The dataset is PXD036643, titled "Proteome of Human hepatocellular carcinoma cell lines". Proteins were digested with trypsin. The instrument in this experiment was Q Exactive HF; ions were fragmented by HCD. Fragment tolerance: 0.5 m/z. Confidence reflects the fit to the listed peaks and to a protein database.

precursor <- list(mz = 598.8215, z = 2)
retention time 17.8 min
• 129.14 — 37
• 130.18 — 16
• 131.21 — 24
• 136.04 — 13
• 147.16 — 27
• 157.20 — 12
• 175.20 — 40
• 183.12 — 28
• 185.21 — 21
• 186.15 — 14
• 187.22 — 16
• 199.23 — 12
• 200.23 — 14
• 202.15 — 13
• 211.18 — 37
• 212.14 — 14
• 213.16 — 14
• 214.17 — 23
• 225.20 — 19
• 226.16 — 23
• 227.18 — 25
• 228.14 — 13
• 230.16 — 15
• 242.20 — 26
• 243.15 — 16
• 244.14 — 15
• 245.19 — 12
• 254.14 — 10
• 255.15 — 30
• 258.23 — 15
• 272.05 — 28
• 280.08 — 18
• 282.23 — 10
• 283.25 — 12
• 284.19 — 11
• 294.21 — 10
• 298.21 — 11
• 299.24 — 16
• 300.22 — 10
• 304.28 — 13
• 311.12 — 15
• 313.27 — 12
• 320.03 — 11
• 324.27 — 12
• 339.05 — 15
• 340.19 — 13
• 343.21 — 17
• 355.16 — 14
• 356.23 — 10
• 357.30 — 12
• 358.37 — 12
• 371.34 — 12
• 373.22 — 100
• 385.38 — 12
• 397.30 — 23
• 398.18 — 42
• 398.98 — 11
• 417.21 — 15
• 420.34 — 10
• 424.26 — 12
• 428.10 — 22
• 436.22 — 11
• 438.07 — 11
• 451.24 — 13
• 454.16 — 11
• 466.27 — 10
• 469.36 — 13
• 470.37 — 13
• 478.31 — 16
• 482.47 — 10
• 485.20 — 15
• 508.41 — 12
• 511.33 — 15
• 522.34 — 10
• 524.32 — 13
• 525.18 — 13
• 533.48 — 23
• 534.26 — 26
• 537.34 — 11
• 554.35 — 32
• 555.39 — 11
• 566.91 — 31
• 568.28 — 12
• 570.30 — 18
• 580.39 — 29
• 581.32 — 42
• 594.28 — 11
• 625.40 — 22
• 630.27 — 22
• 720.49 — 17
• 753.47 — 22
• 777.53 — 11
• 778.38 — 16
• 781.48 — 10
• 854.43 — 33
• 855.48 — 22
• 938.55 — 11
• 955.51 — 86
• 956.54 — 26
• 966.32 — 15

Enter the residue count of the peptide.
It has 10 residues.

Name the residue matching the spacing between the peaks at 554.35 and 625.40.
The separation is 71.05, consistent with alanine (A) at residue mass 71.04.

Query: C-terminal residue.
The residue is arginine (R).

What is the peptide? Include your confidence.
{"LQTTQAHLER": "99%"}

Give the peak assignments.
ion	m/z
y1 +R	175.20
y2 +E	304.28
y3 +L	417.21
y4 +H	554.35
y5 +A	625.40
y6 +Q	753.47
y7 +T	854.43
y8 +T	955.51
b2 +LQ	242.20
b3 +T	343.21
y4-NH3	537.34
y8-NH3	938.55
b2-NH3	225.20
a2	214.17
y4 iso1	555.39
y7 iso1	855.48
y8 iso1	956.54